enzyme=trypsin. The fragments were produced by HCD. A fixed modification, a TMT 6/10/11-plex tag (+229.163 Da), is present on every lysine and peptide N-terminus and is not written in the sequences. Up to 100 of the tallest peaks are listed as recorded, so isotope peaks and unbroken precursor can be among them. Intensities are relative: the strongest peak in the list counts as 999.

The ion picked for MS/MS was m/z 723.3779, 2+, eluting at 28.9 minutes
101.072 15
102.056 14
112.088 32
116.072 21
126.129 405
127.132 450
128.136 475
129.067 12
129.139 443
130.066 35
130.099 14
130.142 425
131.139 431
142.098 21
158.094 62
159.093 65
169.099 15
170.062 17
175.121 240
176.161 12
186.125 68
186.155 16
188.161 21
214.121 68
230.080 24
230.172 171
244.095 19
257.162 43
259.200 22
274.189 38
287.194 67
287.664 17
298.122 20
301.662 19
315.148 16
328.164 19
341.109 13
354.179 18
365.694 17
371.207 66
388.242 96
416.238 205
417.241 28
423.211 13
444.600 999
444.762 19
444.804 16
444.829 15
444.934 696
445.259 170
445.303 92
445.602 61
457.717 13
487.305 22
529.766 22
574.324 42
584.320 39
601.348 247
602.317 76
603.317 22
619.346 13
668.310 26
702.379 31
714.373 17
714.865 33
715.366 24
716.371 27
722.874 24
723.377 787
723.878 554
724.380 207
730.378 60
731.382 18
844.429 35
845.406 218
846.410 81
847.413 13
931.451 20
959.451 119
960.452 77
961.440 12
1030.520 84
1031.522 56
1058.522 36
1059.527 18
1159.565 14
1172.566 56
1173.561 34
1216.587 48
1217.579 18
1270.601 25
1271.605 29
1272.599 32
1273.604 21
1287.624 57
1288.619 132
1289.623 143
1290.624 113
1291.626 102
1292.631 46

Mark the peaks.
175.121,y1
274.189,y2
487.305,y4
601.348,y5
716.371,y6
844.429,y7
1030.520,y8
1159.565,y9
287.194,b1
416.238,b2
602.317,b3
730.378,b4
845.406,b5
959.451,b6
1058.522,b7
1172.566,b8
158.094,y1-NH3
257.162,y2-NH3
371.207,y3-NH3
584.320,y5-NH3
259.200,a1
388.242,a2
574.324,a3
702.379,a4
931.451,a6
714.373,parent-H2O^2
714.865,parent-NH3^2
723.377,parent^2
328.164,internal-NVN
101.072,Imm-Q
102.056,Imm-E
112.088,Imm-R-NH3
159.093,Imm-W
230.172,whole tag
126.129,reporter ion
127.132,reporter ion
128.136,reporter ion
129.139,reporter ion
130.142,reporter ion
131.139,reporter ion
417.241,b2 13C
603.317,b3 13C
715.366,parent-NH3^2 13C
723.878,parent^2 13C
724.380,parent^2 13C2
731.382,b4 13C
846.410,b5 13C
847.413,b5 13C2
960.452,b6 13C
1031.522,y8 13C
1059.527,b7 13C
1173.561,b8 13C

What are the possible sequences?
{"GEWQDNVNVR": "very high, 99%"}

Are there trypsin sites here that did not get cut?
No missed sites.

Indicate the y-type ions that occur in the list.
y1, y2, y4, y5, y6, y7, y8 and y9.

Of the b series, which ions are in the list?
b1, b2, b3, b4, b5, b6, b7 and b8.

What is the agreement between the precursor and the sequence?
The calculated m/z equals 723.3704; accordingly, the error equals +10.4 ppm.